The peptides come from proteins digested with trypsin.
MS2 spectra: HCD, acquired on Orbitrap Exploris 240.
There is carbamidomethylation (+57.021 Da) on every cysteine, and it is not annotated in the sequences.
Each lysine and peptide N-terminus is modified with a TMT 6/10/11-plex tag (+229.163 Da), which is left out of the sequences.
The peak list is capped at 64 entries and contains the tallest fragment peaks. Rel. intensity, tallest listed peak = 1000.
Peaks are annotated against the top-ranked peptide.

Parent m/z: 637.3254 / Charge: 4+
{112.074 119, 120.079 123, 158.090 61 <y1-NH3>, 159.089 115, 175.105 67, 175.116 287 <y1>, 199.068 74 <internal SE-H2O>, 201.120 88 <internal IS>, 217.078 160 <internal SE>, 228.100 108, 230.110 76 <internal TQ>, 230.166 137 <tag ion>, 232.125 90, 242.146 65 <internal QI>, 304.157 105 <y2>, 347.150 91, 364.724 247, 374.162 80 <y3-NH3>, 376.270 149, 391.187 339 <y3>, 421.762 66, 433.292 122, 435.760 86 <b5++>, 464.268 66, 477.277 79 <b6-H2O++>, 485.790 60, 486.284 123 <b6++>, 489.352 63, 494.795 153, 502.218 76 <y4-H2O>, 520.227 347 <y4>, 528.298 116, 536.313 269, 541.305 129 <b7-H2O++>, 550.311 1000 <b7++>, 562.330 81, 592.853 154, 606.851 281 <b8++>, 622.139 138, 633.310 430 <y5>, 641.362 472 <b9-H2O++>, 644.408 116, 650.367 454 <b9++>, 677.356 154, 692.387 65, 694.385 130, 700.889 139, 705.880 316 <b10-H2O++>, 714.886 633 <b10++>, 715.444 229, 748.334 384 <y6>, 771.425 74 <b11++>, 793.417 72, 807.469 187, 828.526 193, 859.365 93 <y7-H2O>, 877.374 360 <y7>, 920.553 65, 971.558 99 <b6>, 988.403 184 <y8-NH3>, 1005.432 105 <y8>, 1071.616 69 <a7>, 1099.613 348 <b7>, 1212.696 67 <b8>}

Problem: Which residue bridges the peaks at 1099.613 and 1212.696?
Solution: The spacing of 113.083 matches leucine or isoleucine (L/I), whose residue mass is 113.084.

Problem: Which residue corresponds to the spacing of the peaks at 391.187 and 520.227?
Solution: Subtraction gives 129.040, which matches the residue mass of glutamate (E) (129.043).

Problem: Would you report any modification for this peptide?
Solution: No, there is none to report.

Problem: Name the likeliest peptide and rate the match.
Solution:
  IRELETQISELQEDLESER [near certain, 99%]

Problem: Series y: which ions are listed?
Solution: y1, y2, y3, y4, y5, y6, y7 and y8.